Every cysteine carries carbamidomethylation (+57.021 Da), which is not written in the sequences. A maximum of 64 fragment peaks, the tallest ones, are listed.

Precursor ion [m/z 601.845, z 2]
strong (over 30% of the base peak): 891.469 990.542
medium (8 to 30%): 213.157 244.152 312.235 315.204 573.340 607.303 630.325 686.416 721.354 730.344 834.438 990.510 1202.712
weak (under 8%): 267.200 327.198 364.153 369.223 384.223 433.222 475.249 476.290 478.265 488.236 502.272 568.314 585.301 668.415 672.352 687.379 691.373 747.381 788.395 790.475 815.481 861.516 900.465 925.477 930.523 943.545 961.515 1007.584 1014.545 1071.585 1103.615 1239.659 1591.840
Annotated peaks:
315.204: y3 +APK
607.303: y5 +YE
721.354: y6 +N
834.438: y7 +L
891.469: y8 +G
990.510: y9 +V
1103.615: y10 +L
213.157: b2 +VL
364.153: internal-YEA
384.223: internal-VGLN
Leading candidate: VLVGLNYEAPK
Confidence: 0.99
Could also be: none found
PTMs: none; Share of listed intensity explained: 35%; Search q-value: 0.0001; Precursor neutral mass: 1201.675 Da; Order not fixed by the main ion series: Y7-E8, A9-K11

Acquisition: The analysed material came from Xenopus laevis. Enzyme used for proteolysis: trypsin. What were the spectra measured on? TripleTOF 4600.